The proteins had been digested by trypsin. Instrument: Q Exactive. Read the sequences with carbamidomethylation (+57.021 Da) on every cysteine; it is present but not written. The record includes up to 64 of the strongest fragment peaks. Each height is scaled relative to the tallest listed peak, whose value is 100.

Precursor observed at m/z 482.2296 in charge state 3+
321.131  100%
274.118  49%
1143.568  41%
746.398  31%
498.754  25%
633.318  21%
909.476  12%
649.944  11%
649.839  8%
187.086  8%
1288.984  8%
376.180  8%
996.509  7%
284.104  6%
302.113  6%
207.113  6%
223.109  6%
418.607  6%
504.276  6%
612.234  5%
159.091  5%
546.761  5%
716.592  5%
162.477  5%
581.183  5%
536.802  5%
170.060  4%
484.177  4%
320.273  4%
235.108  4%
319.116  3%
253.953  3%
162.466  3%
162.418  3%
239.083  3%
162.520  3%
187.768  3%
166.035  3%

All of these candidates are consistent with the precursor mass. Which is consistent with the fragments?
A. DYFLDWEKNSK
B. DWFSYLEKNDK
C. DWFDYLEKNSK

Candidate B, DWFSYLEKNDK. Matching the b and y ions to the spectrum gives 0 for A, 9 for B and 4 for C.

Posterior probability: 0.99
Fragment ions:
274.12,a2
1143.57,y9
746.40,y6
498.75,y8++
633.32,y5
909.48,y7
376.18,y3
996.51,y8
284.10,b2-H2O
302.11,b2
207.11,int(FS-CO)
504.28,y4
159.09,immonium W
235.11,int(FS)